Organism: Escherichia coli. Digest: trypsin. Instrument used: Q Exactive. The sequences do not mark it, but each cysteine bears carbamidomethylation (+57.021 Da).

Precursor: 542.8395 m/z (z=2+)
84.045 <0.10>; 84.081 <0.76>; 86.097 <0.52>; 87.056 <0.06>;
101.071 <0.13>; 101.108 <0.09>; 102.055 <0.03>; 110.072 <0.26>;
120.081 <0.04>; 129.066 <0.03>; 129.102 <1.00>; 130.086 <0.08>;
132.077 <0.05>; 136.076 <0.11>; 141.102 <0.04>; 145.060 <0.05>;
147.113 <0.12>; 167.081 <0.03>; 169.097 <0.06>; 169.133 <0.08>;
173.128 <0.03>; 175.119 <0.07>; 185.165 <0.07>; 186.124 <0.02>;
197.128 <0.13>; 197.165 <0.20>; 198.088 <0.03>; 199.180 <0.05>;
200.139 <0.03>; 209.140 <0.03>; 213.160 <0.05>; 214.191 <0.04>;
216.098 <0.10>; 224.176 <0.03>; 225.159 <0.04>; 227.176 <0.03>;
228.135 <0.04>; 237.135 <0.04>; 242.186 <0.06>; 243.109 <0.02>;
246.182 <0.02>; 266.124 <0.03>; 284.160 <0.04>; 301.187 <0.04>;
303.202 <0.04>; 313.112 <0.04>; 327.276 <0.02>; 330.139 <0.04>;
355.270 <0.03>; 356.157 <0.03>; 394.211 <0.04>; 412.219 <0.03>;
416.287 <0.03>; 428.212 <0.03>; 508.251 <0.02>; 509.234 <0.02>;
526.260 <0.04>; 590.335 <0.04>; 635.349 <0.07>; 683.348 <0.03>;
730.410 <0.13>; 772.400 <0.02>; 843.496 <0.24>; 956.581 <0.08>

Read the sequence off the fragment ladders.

At charge 2+, a precursor m/z of 542.8395 gives a neutral mass of 1083.664 Da.

y-ion ladder, read starting at the C-terminus, from H2O plus a proton (19.018):
y1 147.113: +128.095 = K
y2 246.182: +99.069 = V
y3 303.202: +57.020 = G
y4 416.287: +113.085 = L/I
y? 730.410: +314.123 = a mass that would fit Q + W
y? 843.496: +113.086 = L/I
y? 956.581: +113.085 = L/I
Last y ion to MH+: 128.09 = K

b ions: N-terminus first, starting mass one proton (1.007):
b2 242.186: +241.179 = a mass that would fit K + L/I
b3 355.270: +113.084 = L/I

These singly charged ions give only part of the sequence: KLL[gap 314.123]LGVK. L is written for L/I.

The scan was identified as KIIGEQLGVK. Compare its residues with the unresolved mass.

GEQ weighs 314.123, for the gap of 314.123.
Calculated mass 1083.665 Da; observed 1083.664 Da.

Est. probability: 0.99
Labelled peaks:
- 84.05: imm E-H2O
- 84.08: imm K-NH3
- 86.10: imm L/I
- 101.07: imm Q
- 101.11: a1
- 102.06: imm E
- 129.10: y1-H2O
- 130.09: y1-NH3
- 147.11: y1
- 214.19: a2
- 224.18: b2-H2O
- 225.16: b2-NH3
- 242.19: b2
- 246.18: y2
- 303.20: y3
- 327.28: a3
- 355.27: b3
- 416.29: y4
- 428.21: int(IGEQ)
- 730.41: y7
- 843.50: y8
- 956.58: y9